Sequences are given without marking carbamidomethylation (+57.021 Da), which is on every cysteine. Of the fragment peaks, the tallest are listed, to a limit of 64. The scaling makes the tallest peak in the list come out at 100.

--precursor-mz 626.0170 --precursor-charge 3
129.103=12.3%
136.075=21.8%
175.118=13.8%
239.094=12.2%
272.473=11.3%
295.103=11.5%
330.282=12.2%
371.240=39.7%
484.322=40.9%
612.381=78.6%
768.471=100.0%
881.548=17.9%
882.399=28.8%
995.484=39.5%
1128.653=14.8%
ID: KYNIM[+15.9949]SEILGVQIPVR - high
Modifications: oxidation on M5; Chemical formula: C84H142N22O24S; Theoretical neutral mass: 1875.0288 Da; Share of listed intensity explained: 84%; Backbone bonds with an ion: 7 of 15; Source protein: Alpha/beta hydrolase (SAMN05444388_10819, A0A1M5R5F9); Observed mass: 1875.029 Da; Stretches of unproven order: K1-E7, G10-V11, P14-V15
What each peak is: 768.471 -> y7; 612.381 -> y5; 484.322 -> y4; 371.240 -> y3; 995.484 -> b8; 882.399 -> b7; 136.075 -> Imm-Y; 881.548 -> y8; 175.118 -> y1

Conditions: Species: Flavobacterium johnsoniae. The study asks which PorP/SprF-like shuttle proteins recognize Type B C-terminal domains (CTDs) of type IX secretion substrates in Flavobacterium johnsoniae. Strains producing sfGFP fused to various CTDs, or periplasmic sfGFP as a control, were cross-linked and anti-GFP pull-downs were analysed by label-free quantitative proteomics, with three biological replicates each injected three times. Sample details: strain: CJ1827 (streptomycin-resistant derivative of ATCC 17061); material: cell lysate; medium: Casitone Yeast Extract (CYE); extract: anti-GFP co-immunoprecipitation after DSSO cross-linking. Peptides were produced with trypsin as the protease. Instrument of acquisition: Q Exactive Plus. Processing: isotope clusters collapsed and converted to charge 1; other peaks left as measured.